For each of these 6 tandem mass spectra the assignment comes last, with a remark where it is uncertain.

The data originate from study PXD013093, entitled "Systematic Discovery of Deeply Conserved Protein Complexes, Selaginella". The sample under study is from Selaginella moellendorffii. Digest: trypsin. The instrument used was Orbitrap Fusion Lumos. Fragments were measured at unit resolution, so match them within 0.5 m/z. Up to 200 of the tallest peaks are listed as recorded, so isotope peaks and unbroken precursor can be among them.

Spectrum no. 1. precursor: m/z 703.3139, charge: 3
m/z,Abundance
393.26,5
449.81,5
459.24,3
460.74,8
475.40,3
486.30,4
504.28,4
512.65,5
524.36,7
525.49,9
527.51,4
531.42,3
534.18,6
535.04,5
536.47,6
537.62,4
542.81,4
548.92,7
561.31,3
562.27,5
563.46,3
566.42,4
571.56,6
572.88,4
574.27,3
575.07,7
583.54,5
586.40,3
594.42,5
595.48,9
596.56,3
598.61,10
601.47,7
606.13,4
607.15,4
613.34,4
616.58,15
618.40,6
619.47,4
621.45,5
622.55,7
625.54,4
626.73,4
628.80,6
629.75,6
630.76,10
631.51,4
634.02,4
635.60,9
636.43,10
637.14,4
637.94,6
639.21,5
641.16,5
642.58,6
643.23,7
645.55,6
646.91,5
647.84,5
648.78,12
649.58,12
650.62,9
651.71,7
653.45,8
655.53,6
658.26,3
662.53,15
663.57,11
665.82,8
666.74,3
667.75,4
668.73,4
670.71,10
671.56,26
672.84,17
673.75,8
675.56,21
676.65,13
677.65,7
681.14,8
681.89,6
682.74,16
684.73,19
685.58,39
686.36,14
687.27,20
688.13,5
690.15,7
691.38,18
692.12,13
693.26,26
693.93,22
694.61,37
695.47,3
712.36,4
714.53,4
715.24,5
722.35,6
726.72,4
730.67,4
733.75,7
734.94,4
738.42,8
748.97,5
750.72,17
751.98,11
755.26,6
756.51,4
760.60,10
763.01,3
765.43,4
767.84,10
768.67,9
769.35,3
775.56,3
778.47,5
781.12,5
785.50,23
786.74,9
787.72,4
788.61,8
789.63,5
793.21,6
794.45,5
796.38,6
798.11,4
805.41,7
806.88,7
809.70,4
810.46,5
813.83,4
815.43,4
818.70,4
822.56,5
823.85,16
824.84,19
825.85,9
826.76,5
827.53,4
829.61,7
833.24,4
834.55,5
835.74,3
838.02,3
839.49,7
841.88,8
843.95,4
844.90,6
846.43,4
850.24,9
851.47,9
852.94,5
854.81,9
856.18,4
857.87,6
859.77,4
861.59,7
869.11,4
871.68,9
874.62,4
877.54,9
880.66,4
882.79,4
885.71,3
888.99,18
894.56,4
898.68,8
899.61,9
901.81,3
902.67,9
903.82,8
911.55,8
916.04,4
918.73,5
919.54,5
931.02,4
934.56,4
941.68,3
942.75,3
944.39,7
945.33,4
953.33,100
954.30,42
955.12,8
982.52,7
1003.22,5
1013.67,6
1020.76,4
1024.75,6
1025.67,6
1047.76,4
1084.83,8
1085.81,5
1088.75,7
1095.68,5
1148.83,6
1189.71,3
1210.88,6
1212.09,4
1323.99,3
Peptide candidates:
1. YKEDIDLM(+15.99)ADLNM(+15.99)DAYR (80%)
Observed mass: 2106.920 Da
Fragment ions: 536.47 (b4) | 616.58 (y10²⁺) | 653.45 (y5-H2O or b11-H2O²⁺) | 662.53 (b11²⁺) | 671.56 (y5) | 785.50 (y6) | 877.54 (b7) | 898.68 (y7) | 1013.67 (y8) | 1024.75 (b8) | 1095.68 (b9)

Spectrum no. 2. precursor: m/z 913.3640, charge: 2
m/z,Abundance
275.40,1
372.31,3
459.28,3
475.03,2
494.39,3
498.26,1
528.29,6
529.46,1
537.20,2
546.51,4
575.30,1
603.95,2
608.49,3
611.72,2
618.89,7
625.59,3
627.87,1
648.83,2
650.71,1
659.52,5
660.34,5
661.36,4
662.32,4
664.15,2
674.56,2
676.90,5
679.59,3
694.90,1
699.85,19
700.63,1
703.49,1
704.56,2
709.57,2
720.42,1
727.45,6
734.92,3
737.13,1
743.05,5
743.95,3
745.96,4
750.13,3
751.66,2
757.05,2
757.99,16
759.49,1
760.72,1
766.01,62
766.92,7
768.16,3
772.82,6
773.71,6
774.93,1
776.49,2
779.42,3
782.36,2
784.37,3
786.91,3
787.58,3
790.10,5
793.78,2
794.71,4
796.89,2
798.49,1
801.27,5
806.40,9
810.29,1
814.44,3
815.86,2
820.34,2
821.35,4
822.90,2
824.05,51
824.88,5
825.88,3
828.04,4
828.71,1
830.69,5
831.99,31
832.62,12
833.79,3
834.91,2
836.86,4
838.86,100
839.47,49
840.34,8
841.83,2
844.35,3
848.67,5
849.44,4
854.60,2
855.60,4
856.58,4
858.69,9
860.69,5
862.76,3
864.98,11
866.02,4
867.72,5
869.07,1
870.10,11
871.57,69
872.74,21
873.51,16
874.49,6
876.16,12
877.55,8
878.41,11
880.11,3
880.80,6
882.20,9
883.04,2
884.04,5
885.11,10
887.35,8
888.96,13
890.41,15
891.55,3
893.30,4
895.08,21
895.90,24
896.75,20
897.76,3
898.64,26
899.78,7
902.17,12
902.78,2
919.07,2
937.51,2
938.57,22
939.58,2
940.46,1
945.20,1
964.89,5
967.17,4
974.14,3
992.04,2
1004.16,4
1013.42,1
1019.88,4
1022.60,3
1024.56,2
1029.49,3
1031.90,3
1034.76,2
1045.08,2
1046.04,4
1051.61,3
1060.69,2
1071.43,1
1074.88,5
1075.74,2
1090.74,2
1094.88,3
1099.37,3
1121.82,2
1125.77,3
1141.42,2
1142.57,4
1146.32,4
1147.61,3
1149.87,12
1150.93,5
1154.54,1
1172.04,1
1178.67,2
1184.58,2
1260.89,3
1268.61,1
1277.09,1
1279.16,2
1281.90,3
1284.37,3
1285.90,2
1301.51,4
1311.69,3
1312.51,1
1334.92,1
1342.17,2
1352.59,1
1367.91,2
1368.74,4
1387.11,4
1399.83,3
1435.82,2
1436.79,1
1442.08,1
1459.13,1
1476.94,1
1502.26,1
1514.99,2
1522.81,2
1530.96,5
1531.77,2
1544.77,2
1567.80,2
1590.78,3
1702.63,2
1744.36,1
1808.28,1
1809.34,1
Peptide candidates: unknown
Observed mass: 1824.713 Da

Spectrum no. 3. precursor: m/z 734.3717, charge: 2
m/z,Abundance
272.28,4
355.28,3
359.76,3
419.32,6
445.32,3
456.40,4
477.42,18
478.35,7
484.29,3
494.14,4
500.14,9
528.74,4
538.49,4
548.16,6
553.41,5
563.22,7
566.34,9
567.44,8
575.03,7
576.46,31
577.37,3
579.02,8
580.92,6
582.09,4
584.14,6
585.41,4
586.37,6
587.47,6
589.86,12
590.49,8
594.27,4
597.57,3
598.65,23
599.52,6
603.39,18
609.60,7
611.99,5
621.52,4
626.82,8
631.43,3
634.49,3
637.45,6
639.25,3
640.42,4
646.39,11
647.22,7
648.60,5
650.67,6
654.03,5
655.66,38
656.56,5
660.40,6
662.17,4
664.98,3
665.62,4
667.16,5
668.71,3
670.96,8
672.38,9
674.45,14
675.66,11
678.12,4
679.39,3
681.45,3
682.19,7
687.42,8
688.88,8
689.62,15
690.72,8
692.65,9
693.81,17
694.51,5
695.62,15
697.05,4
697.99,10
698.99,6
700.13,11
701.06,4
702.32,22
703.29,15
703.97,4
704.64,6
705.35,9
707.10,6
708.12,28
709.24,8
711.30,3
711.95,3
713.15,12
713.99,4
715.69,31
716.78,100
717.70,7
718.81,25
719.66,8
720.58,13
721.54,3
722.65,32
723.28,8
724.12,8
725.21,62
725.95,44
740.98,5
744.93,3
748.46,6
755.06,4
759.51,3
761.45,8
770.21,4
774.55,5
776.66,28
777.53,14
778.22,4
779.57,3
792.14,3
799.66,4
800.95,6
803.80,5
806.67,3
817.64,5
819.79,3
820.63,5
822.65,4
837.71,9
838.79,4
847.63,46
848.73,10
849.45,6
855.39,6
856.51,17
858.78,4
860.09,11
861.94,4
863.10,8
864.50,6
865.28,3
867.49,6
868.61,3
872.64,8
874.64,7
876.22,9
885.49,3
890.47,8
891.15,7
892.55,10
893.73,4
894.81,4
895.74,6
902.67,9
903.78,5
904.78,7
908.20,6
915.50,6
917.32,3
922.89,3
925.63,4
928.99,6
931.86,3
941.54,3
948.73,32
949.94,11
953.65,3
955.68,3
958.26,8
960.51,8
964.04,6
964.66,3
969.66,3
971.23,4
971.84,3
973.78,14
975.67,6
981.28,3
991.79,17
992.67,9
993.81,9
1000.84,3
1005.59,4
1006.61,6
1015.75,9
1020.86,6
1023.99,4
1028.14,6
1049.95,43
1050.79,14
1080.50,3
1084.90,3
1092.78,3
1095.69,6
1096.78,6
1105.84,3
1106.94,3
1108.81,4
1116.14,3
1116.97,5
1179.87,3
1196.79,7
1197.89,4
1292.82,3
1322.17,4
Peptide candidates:
1. SALM(+15.99)TTASLVDNTK (99%)
Molecular formula: C60H106N16O24S; Intensity explained: 29%; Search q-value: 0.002; Observed mass: 1466.729 Da
Fragment ions: 272.28 (b3) | 419.32 (b4) | 477.42 (y4) | 478.35 (y4 M+1) | 576.46 (y5) | 577.37 (y5 M+1) | 603.39 (b6-H2O) | 621.52 (b6) | 655.66 (y12²⁺) | 674.45 (b7-H2O) | 689.62 (y6) | 690.72 (y6 M+1) | 692.65 (b7) | 725.21 (parent-H2O²⁺) | 776.66 (y7) | 777.53 (y7 M+1) | 779.57 (b8) | 847.63 (y8) | 848.73 (y8 M+1) | 874.64 (b9-H2O) | 892.55 (b9) | 893.73 (b9 M+1) | 948.73 (y9) | 973.78 (b10-H2O) | 991.79 (b10) | 992.67 (b10 M+1) | 1049.95 (y10) | 1050.79 (y10 M+1) | 1196.79 (y11) | 1197.89 (y11 M+1)

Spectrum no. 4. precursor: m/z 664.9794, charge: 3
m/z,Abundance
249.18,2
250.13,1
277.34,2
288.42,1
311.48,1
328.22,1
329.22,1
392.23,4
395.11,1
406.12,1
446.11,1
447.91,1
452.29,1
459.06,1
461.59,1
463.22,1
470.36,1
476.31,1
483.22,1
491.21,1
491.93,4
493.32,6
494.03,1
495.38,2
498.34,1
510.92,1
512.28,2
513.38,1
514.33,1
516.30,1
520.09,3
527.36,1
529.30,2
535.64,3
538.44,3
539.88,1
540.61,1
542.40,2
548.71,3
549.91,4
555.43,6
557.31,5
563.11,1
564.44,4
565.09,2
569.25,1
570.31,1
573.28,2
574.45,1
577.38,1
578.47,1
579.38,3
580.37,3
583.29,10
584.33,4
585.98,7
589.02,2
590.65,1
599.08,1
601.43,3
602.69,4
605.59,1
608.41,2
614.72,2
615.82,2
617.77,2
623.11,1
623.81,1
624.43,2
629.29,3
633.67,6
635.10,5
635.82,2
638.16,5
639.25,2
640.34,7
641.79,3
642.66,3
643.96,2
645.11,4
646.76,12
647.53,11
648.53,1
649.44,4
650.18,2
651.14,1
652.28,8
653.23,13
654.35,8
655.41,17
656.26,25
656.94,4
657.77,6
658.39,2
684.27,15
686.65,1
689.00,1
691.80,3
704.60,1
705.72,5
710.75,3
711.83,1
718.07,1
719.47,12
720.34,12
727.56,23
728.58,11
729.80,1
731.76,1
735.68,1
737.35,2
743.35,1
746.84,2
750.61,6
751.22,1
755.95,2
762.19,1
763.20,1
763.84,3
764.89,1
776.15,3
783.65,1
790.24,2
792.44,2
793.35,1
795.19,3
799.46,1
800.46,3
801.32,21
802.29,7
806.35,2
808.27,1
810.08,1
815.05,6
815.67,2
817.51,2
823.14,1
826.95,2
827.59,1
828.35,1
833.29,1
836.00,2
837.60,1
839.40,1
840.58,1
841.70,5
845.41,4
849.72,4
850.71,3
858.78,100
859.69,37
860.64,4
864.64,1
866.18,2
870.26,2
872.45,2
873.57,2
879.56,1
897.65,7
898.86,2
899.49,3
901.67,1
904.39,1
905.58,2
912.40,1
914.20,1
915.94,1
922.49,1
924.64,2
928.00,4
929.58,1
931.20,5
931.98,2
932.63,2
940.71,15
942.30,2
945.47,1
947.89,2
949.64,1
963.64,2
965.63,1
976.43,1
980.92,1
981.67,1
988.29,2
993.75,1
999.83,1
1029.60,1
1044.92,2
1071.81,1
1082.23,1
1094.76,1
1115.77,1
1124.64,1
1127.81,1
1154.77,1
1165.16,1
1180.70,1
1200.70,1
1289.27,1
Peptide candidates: no reliable match
Observed mass: 1991.916 Da

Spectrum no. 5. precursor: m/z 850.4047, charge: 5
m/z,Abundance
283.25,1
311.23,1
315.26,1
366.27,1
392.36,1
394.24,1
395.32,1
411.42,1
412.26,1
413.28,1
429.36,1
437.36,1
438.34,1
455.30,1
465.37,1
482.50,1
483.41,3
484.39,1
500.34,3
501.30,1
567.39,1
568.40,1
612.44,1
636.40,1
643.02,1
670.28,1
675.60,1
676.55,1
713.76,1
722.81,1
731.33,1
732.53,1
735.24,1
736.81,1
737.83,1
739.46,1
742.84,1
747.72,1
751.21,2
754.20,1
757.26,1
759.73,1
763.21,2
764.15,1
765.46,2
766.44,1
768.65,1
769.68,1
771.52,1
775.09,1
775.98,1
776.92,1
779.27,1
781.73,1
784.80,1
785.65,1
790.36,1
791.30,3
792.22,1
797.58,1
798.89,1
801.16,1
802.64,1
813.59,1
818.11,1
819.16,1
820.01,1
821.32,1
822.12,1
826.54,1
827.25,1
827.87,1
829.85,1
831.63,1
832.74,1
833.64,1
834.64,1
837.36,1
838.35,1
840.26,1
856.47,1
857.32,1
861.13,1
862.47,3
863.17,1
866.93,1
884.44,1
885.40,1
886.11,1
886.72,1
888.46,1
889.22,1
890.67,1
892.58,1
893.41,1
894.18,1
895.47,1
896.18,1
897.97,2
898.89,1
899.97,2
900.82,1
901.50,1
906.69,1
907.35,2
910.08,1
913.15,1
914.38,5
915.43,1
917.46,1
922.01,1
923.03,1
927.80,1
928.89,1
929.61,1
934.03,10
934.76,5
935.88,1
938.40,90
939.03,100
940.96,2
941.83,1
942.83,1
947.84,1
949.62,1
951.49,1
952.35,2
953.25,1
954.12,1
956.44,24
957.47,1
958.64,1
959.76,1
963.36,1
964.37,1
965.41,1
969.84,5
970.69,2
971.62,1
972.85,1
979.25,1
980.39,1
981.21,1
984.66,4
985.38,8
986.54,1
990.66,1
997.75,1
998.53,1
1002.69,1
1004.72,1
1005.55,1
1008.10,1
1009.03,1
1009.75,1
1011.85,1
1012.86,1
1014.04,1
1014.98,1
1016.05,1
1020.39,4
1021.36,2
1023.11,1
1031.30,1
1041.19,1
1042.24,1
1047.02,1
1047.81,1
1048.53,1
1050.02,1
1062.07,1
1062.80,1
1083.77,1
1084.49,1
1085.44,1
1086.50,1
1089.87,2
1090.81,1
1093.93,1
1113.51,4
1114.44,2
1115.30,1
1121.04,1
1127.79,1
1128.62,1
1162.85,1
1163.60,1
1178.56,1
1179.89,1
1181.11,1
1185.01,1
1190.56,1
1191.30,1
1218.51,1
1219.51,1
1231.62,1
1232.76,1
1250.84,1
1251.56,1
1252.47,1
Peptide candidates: unknown
Observed mass: 4246.987 Da

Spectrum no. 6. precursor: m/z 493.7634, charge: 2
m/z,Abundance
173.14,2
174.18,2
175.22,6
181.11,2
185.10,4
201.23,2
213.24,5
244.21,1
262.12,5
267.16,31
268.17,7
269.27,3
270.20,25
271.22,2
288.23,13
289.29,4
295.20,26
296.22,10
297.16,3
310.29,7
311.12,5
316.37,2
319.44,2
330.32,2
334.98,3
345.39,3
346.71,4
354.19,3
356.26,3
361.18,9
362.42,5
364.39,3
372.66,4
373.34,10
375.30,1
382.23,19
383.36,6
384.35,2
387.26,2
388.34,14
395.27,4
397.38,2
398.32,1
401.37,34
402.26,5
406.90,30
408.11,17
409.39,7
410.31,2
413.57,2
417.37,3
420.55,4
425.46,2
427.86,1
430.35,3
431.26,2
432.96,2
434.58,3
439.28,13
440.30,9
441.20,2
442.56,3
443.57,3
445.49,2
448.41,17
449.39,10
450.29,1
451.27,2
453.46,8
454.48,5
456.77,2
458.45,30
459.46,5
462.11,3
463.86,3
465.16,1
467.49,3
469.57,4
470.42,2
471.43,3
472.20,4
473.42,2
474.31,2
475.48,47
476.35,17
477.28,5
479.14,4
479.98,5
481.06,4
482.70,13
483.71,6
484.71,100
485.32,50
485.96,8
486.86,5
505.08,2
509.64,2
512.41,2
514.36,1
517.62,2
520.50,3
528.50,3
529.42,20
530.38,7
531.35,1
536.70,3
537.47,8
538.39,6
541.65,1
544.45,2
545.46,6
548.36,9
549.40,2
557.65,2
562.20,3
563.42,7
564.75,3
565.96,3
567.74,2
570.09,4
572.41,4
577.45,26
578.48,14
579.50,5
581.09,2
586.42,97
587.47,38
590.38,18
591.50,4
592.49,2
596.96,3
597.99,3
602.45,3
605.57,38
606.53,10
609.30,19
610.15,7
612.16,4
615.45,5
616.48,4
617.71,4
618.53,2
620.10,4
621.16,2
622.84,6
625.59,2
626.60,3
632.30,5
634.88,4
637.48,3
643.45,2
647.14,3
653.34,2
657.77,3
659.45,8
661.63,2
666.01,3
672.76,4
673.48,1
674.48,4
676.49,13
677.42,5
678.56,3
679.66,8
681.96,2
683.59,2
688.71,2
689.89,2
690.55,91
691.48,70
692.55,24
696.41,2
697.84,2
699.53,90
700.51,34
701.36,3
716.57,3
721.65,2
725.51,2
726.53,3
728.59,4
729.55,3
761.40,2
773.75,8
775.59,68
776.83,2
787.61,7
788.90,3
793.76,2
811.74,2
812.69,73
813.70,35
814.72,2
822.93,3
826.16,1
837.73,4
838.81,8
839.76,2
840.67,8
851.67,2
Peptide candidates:
1. SSLLFEYK (85%)
Molecular formula: C47H71N9O14; Intensity explained: 33%; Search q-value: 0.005; Observed mass: 985.512 Da
Fragment ions: 175.22 (b2) | 270.20 (b3-H2O) | 288.23 (b3) | 310.29 (y2) | 401.37 (b4) | 402.26 (b4 M+1) | 406.90 (y6²⁺) | 439.28 (y3) | 484.71 (parent-H2O²⁺) | 548.36 (b5) | 549.40 (b5 M+1) | 586.42 (y4) | 587.47 (y4 M+1) | 699.53 (y5) | 700.51 (y5 M+1) | 812.69 (y6) | 813.70 (y6 M+1)